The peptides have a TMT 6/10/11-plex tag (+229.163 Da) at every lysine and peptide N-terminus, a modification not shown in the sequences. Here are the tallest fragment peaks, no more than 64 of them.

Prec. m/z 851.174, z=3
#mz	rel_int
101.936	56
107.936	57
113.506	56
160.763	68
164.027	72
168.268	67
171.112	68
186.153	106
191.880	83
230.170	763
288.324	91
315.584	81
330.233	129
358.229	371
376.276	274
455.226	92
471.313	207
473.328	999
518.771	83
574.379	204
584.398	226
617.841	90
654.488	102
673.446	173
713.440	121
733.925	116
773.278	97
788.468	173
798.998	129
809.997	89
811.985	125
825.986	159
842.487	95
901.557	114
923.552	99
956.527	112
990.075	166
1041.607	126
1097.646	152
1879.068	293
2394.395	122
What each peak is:
whole tag	230.170
a1	330.233
b1	358.229
y1	376.276
b2	471.313
y2	473.328
y3	574.379
b3	584.398
y4	673.446
b4	713.440
b8(2+)	733.925
y5	788.468
b10(2+)	825.986
y6	901.557
b6	956.527
y15(2+)	1097.646
b12	1879.068
Candidate peptides: {"QIIEQDKH[Oxidation]ALLDVTPK": "fairly high, 90%"}
Theoretical neutral mass: 2550.4990 Da
Intensity explained: 67%
Cleavages seen: 12 of 15
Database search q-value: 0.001
Neutral mass: 2550.500 Da

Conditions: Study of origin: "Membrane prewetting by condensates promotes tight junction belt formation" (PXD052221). The sample material stems from Canis lupus familiaris. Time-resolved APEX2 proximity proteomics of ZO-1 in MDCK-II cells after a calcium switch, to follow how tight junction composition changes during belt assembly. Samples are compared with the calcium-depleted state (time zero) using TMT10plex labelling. Sample details: strain: MDCK-II. Digested with trypsin. What were the spectra measured on? Orbitrap Fusion Lumos.